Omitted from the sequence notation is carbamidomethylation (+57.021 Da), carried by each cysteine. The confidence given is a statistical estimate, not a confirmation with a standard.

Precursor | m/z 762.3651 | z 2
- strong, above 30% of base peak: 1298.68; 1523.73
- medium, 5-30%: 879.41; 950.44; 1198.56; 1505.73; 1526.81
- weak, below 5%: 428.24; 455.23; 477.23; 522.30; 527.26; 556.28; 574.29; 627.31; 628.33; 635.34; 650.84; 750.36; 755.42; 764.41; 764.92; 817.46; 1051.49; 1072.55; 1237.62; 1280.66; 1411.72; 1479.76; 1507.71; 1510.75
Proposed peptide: [-17.0265]-QLTFTAEDSGKESK
Probability correct: 0.90
Runners-up: none found
Modifications: cyclisation to pyroglutamate on the N-terminus
Elemental formula: C65H102N16O26
Calculated mass: 1522.7151 Da
Matched intensity: 58%
Protein: Translin-associated protein X (Tsnax, Q9QZE7)
Residues: 151-164
Annotated peaks:
m/z 455.23: b4-H2O
m/z 556.28: b5-H2O
m/z 574.29: b5
m/z 627.31: b6-H2O
m/z 635.34: y6
m/z 750.36: y7
m/z 879.41: y8
m/z 950.44: y9
m/z 1051.49: y10
m/z 1198.56: y11
m/z 1523.73: p

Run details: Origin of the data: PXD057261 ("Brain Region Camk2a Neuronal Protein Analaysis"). Organism of origin: Mus musculus. Camk2a+ excitatory neurons in mice were labelled in vivo with a cell-type-specific BONCAT tool (mutant PheRS expressed under Camk2a-Cre), brain regions were dissected, and labelled nascent proteins were enriched and analysed by LC-MS. These runs compare cortex from a BONCAT transgenic mouse with a wild-type background control to identify labelled neuronal proteins. Sample details: extract: BONCAT-labelled protein enrichment (DBCO beads). Protein digestion was performed with trypsin. MS/MS acquired on timsTOF Pro.